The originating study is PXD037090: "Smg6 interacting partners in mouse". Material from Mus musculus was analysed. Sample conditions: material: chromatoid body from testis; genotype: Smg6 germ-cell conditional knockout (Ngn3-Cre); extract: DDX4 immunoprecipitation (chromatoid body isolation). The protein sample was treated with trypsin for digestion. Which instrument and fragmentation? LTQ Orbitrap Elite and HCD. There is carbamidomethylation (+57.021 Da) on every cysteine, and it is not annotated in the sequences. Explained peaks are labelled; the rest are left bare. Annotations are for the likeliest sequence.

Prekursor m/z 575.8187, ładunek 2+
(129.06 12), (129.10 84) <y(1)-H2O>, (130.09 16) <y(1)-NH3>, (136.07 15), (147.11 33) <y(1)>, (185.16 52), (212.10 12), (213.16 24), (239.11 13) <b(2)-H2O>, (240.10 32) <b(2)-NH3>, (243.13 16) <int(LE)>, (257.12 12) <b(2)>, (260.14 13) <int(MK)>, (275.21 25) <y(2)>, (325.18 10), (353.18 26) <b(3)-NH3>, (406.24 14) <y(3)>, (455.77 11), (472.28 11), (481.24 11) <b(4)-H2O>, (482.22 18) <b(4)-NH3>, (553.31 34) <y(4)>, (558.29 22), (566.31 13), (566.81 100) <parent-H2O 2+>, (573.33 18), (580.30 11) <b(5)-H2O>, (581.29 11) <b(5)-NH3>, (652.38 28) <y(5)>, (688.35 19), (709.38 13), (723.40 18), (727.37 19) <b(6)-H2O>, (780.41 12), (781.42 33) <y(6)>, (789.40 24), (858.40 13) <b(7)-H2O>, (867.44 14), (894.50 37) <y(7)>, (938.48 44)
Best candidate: QQLEVFMKK
Certainty: 0.99
Other contenders: n/a
Share of listed intensity explained: 63%
Cleavages seen: 7 of 8
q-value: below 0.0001
Precursor neutral mass: 1149.623 Da
Further peaks fit a co-eluting peptide: KGEKDIPGLTDTTVPR/3 at m/z 576.32, with 472.28 y(4), 558.29 b(5), 573.33 y(5), 688.35 y(6), 789.40 y(7)